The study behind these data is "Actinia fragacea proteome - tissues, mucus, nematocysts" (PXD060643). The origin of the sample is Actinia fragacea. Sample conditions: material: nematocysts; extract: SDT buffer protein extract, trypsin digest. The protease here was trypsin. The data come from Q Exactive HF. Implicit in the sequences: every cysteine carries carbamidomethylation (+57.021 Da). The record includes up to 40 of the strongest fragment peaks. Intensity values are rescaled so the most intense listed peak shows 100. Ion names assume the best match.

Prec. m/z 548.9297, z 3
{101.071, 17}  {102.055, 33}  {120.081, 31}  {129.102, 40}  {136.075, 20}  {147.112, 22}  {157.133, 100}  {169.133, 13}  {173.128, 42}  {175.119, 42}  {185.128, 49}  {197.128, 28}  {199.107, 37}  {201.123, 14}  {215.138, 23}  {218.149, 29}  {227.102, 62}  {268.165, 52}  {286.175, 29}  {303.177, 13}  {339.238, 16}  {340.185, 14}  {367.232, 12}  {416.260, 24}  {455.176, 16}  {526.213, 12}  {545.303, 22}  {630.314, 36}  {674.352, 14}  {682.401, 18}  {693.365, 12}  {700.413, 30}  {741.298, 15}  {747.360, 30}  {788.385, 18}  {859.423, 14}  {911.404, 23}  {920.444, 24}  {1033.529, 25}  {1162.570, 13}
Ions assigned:
101.07: imm(Q)
102.06: a1
175.12: y1
215.14: a2
303.18: y2
416.26: y3
455.18: b4-H2O
526.21: b5-H2O
545.30: y4
674.35: y5
788.39: y6
859.42: y7
Interpretation: ELDDALEANEELQR
Posterior probability: 0.99
Calculated mass: 1643.7639 Da | Precursor mass error: +2.1 ppm | Explained intensity: 23% | Bonds covered: 7 of 13 | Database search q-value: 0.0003 | Protein match: Myosin-10-like (LOC116307794, A0A6P8J216) | Location: 1894-1907 | Measured neutral mass: 1643.767 Da | Order not fixed by the main ion series: E1-E7